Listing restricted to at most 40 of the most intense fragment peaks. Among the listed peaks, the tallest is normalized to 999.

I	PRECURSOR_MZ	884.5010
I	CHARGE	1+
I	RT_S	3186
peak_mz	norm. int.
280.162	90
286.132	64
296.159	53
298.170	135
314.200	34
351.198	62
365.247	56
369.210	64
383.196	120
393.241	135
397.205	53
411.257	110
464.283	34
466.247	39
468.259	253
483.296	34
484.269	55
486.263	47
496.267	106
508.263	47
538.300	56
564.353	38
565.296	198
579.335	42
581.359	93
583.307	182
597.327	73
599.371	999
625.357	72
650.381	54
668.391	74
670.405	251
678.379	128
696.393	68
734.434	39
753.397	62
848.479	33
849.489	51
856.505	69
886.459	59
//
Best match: DVAPLSLGL (99%)
PTMs: none
Explained intensity: 66%
Bond coverage: 7 of 8
Ion assignments:
- 280.16: int PLS-18
- 286.13: b3
- 298.17: int PLS
- 314.20: int LSL
- 369.21: int APLS
- 383.20: b4
- 411.26: int PLSL
- 496.27: b5
- 565.30: b6-18
- 581.36: y6-18
- 583.31: b6
- 599.37: y6
- 668.39: a7
- 670.41: y7
- 678.38: b7-18
- 696.39: b7
- 753.40: b8

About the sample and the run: The sample originates from Homo sapiens. Conditions of this sample: material: pleural effusion cells; clinical group: epithelioid malignant pleural mesothelioma; extract: HLA class I peptides (W6/32 immunoprecipitation). No protease digestion was performed before the peptides were measured. Note that the instrument was Bruker Daltonics timsTOF series.